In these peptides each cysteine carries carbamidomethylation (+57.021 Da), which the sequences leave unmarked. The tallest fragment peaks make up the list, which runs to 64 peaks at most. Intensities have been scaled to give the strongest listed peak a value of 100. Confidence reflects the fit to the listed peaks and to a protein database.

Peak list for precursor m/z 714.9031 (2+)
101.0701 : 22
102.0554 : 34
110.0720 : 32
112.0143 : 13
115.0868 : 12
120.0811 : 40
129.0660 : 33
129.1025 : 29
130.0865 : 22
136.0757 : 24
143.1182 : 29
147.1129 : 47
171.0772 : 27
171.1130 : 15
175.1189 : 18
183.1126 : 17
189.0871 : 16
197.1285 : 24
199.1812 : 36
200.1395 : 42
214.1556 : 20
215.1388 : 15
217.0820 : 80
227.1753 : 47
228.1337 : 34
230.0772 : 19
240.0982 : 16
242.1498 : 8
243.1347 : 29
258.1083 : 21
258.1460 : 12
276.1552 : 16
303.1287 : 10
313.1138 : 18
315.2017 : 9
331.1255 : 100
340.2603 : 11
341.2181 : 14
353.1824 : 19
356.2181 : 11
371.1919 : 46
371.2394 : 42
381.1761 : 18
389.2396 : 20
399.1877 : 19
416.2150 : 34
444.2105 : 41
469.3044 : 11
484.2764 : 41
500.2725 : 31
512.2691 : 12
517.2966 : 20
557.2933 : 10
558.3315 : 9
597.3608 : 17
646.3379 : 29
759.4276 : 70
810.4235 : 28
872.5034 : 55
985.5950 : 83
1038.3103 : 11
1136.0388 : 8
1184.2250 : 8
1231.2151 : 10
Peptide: TDNILIIEQIEK (0.99)
Chemical formula: C63H109N15O22 | Explained intensity: 56% | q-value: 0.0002 | From protein: Lipoprotein (TPE_2719, S6A5A2) | Protein positions: 34-45 | Precursor neutral mass: 1427.792 Da | Residues whose order the peaks leave open: T1-D2
Fragment ions:
101.0701 : 22 [imm(Q)]
102.0554 : 34 [imm(E)]
110.0720 : 32 [?]
112.0143 : 13 [?]
115.0868 : 12 [?]
120.0811 : 40 [?]
129.0660 : 33 [?]
129.1025 : 29 [y1-H2O]
130.0865 : 22 [y1-NH3]
136.0757 : 24 [?]
143.1182 : 29 [?]
147.1129 : 47 [y1]
171.0772 : 27 [?]
171.1130 : 15 [?]
175.1189 : 18 [?]
183.1126 : 17 [?]
189.0871 : 16 [a2]
197.1285 : 24 [?]
199.1812 : 36 [?]
200.1395 : 42 [?]
214.1556 : 20 [?]
215.1388 : 15 [?]
217.0820 : 80 [b2]
227.1753 : 47 [?]
228.1337 : 34 [?]
230.0772 : 19 [?]
240.0982 : 16 [?]
242.1498 : 8 [?]
243.1347 : 29 [?]
258.1083 : 21 [?]
258.1460 : 12 [y2-H2O]
276.1552 : 16 [y2]
303.1287 : 10 [a3]
313.1138 : 18 [b3-H2O]
315.2017 : 9 [?]
331.1255 : 100 [b3]
340.2603 : 11 [int. ILI]
341.2181 : 14 [int. NIL]
353.1824 : 19 [int. IEQ-H2O]
356.2181 : 11 [int. IIE]
371.1919 : 46 [int. IEQ]
371.2394 : 42 [?]
381.1761 : 18 [?]
389.2396 : 20 [y3]
399.1877 : 19 [?]
416.2150 : 34 [a4]
444.2105 : 41 [b4]
469.3044 : 11 [int. LIIE]
484.2764 : 41 [int. IIEQ]
500.2725 : 31 [y4-NH3]
512.2691 : 12 [?]
517.2966 : 20 [y4]
557.2933 : 10 [b5]
558.3315 : 9 [?]
597.3608 : 17 [?]
646.3379 : 29 [y5]
759.4276 : 70 [y6]
810.4235 : 28 [?]
872.5034 : 55 [y7]
985.5950 : 83 [y8]
1038.3103 : 11 [?]
1136.0388 : 8 [?]
1184.2250 : 8 [?]
1231.2151 : 10 [?]

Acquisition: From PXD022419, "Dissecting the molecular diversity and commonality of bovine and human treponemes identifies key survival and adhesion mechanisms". Sample details: organism: Treponema pedis; material: cell pellet. Proteins were subjected to digestion with trypsin. Instrument: Q Exactive.